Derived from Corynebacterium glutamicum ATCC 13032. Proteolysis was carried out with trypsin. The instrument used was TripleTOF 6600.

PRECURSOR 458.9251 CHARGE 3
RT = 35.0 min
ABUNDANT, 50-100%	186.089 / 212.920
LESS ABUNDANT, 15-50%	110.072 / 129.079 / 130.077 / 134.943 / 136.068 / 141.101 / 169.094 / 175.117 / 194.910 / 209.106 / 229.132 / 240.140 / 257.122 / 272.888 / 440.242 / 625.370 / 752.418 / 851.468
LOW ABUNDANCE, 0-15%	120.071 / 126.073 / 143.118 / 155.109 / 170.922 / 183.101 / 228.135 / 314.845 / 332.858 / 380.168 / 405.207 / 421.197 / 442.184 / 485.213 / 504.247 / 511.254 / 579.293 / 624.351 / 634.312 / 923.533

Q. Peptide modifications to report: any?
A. No, none.

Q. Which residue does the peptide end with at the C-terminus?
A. Arginine, i.e. R.

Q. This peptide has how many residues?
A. Number of residues: 15.

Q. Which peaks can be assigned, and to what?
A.
110.072  imm H
175.117  y(1)
186.089  b(3)
257.122  b(4)
440.242  y(4)
624.351  y(6)
752.418  y(7)
851.468  y(8)

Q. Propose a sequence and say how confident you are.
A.
- AGGAVPAVQLAHAGR, probability 99%

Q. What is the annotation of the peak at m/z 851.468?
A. At m/z 851.468: y(8), corresponding to the last 8 residues (VQLAHAGR), charge 1+.

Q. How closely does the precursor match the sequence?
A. Using the theoretical m/z of 458.9249, one obtains an error of +0.5 ppm.

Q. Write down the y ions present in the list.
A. y1, y4, y6, y7 and y8.